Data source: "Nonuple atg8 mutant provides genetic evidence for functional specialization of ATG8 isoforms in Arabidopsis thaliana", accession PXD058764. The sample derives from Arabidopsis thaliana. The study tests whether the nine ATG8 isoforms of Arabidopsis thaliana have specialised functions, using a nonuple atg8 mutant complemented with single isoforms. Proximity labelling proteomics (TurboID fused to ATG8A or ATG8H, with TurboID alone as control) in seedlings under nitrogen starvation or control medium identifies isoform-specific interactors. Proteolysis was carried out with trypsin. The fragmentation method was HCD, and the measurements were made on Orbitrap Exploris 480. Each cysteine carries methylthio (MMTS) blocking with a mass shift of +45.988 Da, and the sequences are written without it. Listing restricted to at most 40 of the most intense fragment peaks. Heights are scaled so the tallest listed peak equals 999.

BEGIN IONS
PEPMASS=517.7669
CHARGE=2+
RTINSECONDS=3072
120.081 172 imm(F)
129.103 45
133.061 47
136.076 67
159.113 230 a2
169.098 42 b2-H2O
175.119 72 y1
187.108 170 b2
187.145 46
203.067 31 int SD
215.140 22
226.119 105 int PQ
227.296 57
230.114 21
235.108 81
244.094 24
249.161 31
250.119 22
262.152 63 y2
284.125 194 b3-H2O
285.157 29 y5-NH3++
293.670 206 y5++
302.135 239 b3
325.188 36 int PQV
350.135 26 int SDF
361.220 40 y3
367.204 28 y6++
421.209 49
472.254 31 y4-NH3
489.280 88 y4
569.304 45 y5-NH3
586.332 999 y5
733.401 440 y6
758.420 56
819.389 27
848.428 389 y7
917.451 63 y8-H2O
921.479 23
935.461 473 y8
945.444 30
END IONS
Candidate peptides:
1. VSDFPQVSR 99%
Formula: C45H71N13O15
Calculated monoisotopic mass: 1033.5193 Da
Share of listed intensity explained: 87%
Bond coverage: 8 of 8
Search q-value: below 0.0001
Measured neutral mass: 1033.519 Da